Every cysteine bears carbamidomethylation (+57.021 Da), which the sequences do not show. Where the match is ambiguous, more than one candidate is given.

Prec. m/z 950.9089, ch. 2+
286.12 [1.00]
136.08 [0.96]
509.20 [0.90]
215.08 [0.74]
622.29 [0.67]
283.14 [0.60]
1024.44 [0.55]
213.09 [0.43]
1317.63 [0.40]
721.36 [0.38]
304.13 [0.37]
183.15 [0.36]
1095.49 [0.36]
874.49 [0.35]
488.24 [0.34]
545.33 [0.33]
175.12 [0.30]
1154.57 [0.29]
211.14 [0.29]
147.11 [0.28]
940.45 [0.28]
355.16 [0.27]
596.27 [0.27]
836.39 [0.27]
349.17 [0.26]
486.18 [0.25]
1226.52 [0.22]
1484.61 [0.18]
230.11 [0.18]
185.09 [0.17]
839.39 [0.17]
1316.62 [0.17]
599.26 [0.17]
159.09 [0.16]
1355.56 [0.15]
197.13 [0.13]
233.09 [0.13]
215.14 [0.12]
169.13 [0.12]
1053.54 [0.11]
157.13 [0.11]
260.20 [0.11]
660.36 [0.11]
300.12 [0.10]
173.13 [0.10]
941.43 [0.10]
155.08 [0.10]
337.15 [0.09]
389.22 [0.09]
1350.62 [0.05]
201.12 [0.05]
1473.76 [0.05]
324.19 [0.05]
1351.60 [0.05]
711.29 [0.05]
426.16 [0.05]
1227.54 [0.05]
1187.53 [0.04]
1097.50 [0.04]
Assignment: MTAIEEMAGMDVLCSDK
How sure: 99%
Molecular formula: C76H129N19O29S4
Calculated mass: 1899.8086 Da
Explained intensity: 43%
Cleavages seen: 13 of 16
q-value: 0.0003
Neutral mass: 1899.803 Da
Peak labels:
mz,ion
147.11,y1
215.08,b2-18
233.09,b2
286.12,b3-18
304.13,b3
349.17,y3
509.20,y4
622.29,y5
721.36,y6
836.39,y7
1024.44,y9
1095.49,y10
1226.52,y11
1355.56,y12
1484.61,y13
Likely also present: FYDPDSGEITLDGVEIK (2+), giving y2 260.20, b3 426.16, y5 545.33, y6 660.36, y8 874.49

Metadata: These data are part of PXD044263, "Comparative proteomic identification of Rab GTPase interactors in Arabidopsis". The sample was sourced from Arabidopsis thaliana. Digest: trypsin. Instrument used: Q Exactive.